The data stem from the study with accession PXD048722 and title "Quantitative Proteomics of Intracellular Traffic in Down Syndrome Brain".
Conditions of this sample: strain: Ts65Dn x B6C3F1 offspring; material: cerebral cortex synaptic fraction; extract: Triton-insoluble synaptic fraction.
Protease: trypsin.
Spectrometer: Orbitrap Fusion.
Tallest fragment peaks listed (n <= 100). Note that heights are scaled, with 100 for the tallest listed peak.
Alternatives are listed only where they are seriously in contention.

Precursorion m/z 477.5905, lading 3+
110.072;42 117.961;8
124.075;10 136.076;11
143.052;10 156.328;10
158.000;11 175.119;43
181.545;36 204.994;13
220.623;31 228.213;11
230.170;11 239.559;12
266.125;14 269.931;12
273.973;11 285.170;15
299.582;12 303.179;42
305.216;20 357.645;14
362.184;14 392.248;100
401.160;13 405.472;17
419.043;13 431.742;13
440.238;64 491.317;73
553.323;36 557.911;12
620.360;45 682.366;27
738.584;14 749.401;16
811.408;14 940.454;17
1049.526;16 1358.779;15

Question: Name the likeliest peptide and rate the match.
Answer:
#1 [TMTpro]-SVEEELHQR	firm, 99%

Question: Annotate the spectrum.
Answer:
* 110.072 = imm H
* 175.119 = y1+
* 220.623 = y3++
* 266.125 = int. HQ
* 285.170 = y2-H2O+
* 303.179 = y2+
* 305.216 = whole tag
* 392.248 = b1+
* 440.238 = y3+
* 491.317 = b2+
* 553.323 = y4+
* 620.360 = b3+
* 682.366 = y5+
* 749.401 = b4+
* 811.408 = y6+
* 940.454 = y7+